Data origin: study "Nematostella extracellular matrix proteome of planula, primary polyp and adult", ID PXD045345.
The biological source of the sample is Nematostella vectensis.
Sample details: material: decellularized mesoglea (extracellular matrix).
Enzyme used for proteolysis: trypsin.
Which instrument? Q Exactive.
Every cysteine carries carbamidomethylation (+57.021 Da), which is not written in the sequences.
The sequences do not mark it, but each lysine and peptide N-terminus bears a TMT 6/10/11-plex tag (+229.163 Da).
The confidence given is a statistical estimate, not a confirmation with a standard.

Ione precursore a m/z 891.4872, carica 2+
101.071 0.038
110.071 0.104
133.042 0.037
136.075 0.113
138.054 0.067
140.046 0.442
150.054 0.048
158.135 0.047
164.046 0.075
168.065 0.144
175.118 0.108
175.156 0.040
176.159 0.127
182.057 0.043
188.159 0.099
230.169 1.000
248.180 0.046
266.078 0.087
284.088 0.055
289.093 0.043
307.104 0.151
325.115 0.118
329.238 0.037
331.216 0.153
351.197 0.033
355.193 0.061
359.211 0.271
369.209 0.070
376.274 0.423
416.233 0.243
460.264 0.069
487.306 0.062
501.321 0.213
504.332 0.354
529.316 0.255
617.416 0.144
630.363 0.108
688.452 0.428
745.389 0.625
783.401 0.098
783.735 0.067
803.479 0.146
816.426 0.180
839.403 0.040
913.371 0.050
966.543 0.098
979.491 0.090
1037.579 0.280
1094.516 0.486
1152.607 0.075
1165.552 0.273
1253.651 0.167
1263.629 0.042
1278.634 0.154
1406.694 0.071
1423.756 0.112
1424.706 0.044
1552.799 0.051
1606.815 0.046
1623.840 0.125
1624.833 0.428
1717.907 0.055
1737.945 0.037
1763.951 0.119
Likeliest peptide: EGITDAYDAIQK
How sure: almost certain, 99%
Could also be: nothing close
PTMs: only the fixed ones; Theoretical neutral mass: 1780.9613 Da; Precursor mass error: -0.8 ppm; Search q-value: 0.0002; Protein's organism: Nematostella vectensis
Ions assigned: 230.169: whole tag; 745.389: b5; 1094.516: b8; 688.452: y4; 376.274: y1; 504.332: y2; 1037.579: y7; 1165.552: b9; 359.211: b1; 529.316: b3; 416.233: b2; 501.321: a3; 816.426: b6; 1253.651: y9; 1278.634: b10; 331.216: a1; 803.479: y5; 617.416: y3; 136.075: imm(Y); 1423.756: y11; 630.363: b4; 966.543: y6; 979.491: b7; 1152.607: y8; 1406.694: b11; 487.306: y2-NH3; 101.071: imm(Q)